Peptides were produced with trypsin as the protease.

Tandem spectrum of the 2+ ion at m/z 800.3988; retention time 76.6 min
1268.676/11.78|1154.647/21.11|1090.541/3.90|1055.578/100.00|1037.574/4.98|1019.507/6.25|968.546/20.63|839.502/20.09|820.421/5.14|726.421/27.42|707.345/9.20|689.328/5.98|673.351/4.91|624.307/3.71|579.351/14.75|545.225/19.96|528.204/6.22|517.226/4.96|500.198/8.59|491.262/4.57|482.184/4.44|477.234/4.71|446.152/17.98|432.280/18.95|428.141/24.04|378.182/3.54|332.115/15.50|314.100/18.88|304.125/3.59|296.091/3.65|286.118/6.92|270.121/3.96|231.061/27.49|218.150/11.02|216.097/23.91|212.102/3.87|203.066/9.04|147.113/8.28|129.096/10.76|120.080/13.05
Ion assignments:
- y1 +K, 147.113
- y2 +A, 218.150
- y4 +TL, 432.280
- y5 +F, 579.351
- y6 +F, 726.421
- y7 +I, 839.502
- y8 +E, 968.546
- y9 +S, 1055.578
- y10 +V, 1154.647
- b2 +DD, 231.061
- b4 +TN, 446.152
- b5 +V, 545.225
- y9-H2O, 1037.574
- b3-H2O, 314.100
- b4-H2O, 428.141
- a2, 203.066
- a5, 517.226
- int TN, 216.097
- int SEIF, 477.234
- immonium F, 120.080
Leading candidate: DDTNVSEIFFTLAK
Posterior probability: 99%
Modifications: none; Elemental formula: C72H110N16O25; Monoisotopic mass: 1598.7828 Da; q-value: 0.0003; Observed mass: 1598.783 Da